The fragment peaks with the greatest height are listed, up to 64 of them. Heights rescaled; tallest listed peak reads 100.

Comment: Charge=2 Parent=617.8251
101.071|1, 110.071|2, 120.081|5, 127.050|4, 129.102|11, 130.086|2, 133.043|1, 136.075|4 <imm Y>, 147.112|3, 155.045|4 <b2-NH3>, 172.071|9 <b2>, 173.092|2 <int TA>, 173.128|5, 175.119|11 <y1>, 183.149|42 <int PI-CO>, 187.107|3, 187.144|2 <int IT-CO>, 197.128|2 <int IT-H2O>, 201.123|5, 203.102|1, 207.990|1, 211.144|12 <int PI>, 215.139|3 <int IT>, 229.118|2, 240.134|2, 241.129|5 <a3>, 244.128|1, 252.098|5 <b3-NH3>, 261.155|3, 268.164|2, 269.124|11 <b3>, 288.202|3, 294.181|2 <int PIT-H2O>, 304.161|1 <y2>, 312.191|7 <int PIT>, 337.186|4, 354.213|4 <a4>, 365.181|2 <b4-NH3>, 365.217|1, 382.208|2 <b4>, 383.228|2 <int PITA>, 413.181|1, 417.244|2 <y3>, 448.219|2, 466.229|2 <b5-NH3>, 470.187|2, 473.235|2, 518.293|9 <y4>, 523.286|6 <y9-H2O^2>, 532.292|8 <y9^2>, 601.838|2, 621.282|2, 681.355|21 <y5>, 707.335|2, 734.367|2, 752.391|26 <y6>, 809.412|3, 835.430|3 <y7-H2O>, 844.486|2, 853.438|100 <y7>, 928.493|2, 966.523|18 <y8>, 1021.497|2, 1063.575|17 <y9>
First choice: GNPITAYTIER, very high
Modifications: none | Monoisotopic mass: 1233.6354 Da | Share of listed intensity explained: 80% | Cleavages seen: 9 of 10 | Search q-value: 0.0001 | Protein match: Myomesin-3 (MYOM3, Q5VTT5) | Protein's organism: Homo sapiens | Observed mass: 1233.636 Da | Order not shown by the fragments: G1-N2

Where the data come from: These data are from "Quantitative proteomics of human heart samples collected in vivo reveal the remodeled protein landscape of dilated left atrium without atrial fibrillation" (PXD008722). The sample under study is from Homo sapiens. Sample details: material: right atrium biopsy; clinical group: mitral valve regurgitation; fraction: 12. Proteolysis was carried out with trypsin. Fragment spectra were generated by HCD and measured on Q Exactive.